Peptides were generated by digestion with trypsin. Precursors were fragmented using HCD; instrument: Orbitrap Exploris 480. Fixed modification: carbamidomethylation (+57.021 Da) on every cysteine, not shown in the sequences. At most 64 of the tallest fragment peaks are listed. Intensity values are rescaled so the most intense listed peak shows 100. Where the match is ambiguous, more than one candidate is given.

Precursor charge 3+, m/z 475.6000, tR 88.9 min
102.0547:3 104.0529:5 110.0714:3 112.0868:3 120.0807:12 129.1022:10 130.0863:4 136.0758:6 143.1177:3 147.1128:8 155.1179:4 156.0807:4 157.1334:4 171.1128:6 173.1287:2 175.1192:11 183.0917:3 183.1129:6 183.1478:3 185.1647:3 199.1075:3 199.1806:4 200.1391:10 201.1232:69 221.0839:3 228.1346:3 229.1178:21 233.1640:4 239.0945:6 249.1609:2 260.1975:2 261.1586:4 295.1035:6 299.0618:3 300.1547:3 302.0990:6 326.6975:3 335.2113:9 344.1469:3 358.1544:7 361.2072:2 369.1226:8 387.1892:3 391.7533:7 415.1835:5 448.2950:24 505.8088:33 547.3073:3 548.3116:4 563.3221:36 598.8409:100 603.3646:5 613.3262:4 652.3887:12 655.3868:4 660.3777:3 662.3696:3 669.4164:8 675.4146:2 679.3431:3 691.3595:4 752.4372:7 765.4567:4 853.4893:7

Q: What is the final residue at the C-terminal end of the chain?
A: R, that is, arginine.

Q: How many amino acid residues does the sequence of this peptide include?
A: It contains 12 residues.

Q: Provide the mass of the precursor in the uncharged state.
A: 1423.778 Da [(m/z − 1.00728) × 3].

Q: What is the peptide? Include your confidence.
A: N(deam)LADDILPQLRR [99%]

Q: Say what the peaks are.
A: Imm-R-NH3 at 112.0868, y1 at 175.1192, a2 at 201.1232, b2 at 229.1178, b3 at 300.1547, ADD internal at 302.0990, y5-NH3^2 at 326.6975, y5^2 at 335.2113, DDI internal at 344.1469, a4 at 387.1892, y6^2 at 391.7533, b4 at 415.1835, y7^2 at 448.2950, y8^2 at 505.8088, y9^2 at 563.3221, y10^2 at 598.8409, y5-NH3 at 652.3887, y11^2 at 655.3868, y5 at 669.4164

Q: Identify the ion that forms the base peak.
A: mz=598.8409; ion=y10^2; description=the last 10 residues (ADDILPQLRR), charge 2+

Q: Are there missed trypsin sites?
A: 1 left uncut: after R11.

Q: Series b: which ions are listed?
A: b2, b3 and b4.